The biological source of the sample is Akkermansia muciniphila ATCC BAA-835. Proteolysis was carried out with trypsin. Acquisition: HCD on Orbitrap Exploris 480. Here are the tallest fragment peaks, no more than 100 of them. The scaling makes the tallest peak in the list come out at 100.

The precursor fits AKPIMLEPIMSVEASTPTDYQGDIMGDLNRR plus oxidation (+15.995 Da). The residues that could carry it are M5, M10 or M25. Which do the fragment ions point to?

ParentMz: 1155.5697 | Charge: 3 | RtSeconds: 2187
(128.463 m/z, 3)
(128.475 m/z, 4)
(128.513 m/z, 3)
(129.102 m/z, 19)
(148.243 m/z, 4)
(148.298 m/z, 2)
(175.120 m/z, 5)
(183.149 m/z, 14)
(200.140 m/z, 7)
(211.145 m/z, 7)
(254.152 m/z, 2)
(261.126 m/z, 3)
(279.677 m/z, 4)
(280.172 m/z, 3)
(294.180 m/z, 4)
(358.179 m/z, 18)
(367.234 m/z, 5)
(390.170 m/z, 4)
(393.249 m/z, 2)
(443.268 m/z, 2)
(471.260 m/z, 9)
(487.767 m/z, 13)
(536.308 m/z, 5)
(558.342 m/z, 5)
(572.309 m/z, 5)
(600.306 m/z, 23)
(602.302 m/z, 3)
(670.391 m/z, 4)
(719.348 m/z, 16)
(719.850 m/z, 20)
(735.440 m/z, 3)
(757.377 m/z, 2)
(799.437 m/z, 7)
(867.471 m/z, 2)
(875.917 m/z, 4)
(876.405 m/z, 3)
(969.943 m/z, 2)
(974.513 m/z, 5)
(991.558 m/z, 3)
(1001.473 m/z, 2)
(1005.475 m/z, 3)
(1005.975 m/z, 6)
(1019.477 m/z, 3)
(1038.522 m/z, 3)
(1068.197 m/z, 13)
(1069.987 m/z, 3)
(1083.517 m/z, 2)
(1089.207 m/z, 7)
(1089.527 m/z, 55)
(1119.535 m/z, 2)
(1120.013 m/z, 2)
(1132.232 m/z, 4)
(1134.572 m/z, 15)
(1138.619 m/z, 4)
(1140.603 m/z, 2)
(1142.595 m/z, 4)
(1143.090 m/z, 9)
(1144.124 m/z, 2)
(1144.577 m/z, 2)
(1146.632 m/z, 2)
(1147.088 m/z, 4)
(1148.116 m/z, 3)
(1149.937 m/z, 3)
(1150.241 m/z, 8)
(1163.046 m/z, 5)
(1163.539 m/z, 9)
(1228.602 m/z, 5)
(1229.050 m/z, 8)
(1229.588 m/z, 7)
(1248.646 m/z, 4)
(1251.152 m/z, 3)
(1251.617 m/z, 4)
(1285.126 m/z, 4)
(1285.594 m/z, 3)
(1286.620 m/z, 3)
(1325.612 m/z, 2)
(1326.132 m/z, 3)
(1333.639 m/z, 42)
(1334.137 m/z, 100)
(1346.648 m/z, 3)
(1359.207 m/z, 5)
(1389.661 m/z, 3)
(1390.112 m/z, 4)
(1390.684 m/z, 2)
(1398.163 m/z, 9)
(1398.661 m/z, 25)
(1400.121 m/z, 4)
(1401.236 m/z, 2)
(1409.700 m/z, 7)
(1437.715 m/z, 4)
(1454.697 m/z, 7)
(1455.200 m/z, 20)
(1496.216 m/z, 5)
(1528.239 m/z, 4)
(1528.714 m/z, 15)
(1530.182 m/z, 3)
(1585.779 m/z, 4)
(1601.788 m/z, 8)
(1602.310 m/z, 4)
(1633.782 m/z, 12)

Result: site M5, AKPIM(ox)LEPIMSVEASTPTDYQGDIMGDLNRR. Ion(s) b7 at 799.437, y24 2+ at 1333.639 and y25 2+ at 1398.163: match for M5, no match for M10. Placement on M5 fits y12 2+ at 719.348, y9 at 1089.527 and y24 2+ at 1333.639; placement on M25 does not.

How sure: very high, 99%
Matched peaks:
1334.137,y24 2+ 13C
1089.527,y9
1333.639,y24 2+
1398.661,y25 2+ 13C
600.306,int PIM(ox)LE
719.850,y12 2+ 13C
1455.200,y26 2+ 13C
358.179,int PIM(ox)
719.348,y12 2+
487.767,y8 2+
1398.163,y25 2+
1163.539,y21 2+ 13C
799.437,b7
200.140,b2
1454.697,y26 2+
1005.975,b19-NH3 2+
1496.216,y27-CH4SO 2+
974.513,y8
558.342,y4
1163.046,y21 2+
175.120,y1
1437.715,y12
390.170,int M(ox)LE
1528.239,y27 2+
279.677,y4 2+
670.391,b6
1285.126,y23 2+
875.917,y15 2+
991.558,b9-H2O
1389.661,y25-NH3 2+
1005.475,y18 2+
1069.987,y19 2+
735.440,b7-CH4SO
1119.535,y20 2+
1140.603,b10
393.249,b4-NH3
969.943,y17 2+